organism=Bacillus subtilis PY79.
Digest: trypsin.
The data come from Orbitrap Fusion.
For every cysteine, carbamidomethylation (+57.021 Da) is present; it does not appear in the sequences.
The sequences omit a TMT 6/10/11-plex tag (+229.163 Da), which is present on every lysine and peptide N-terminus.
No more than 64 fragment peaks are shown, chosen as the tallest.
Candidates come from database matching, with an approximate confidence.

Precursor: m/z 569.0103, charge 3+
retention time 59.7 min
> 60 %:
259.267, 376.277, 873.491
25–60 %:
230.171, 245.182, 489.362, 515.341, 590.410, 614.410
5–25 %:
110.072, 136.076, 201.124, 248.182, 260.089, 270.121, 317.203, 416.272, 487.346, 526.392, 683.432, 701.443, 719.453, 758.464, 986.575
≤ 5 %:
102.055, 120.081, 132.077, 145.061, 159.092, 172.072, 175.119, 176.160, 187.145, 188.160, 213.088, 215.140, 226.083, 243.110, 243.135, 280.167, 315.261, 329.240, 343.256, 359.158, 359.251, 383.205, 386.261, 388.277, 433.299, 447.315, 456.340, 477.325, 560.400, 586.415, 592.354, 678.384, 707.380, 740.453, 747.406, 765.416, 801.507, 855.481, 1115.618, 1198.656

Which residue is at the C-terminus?
Lysine, K.

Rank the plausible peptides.
1. SVVVSGDIETIK - 99%

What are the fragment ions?
mz,ion
873.491,b7
376.277,y1
515.341,b3
614.410,b4
245.182,y2++
590.410,y3
489.362,y2
230.171,intact tag
701.443,b5
416.272,b2
719.453,y4
260.089,internal-SGD
683.432,b5-H2O
317.203,b1
986.575,b8
487.346,a3
758.464,b6
855.481,b7-H2O
388.277,a2
187.145,internal-TI-CO
740.453,b6-H2O
586.415,a4
359.158,internal-VSGD
102.055,immonium E
145.061,internal-SG
1115.618,b9
1198.656,b10-H2O
215.140,internal-TI
243.135,internal-IE
359.251,y1-NH3

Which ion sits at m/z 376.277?
m/z 376.277: y1, the last residue (K), charge 1+.